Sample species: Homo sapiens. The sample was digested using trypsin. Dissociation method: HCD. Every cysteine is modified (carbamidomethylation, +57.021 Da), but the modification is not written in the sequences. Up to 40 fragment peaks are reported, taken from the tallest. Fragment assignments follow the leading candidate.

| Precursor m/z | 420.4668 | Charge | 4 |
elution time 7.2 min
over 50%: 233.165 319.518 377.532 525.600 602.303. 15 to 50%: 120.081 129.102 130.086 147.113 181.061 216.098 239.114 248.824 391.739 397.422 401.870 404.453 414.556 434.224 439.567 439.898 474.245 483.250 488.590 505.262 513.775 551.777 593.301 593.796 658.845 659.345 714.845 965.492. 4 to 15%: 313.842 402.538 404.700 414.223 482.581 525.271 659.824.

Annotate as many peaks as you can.
y1 +K 147.11, y4 +TGE 434.22, y8 965.49, y8++ 483.25, y9++ +H 551.78, y10++ +T 602.30, y10+++ 401.87, y11++ +I 658.85, y11+++ 439.57, y12+++ +F 488.59, b2 +SQ 216.10, y1-H2O 129.10, y1-NH3 130.09, y8-H2O++ 474.25, y10-H2O++ 593.30, y10-NH3++ 593.80, TH internal 239.11, imm(F) 120.08, y11+++ 13C 439.90, y11++ 13C 659.35

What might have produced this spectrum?
SQFITHHRTHTGEK 0.99

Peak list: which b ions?
b2.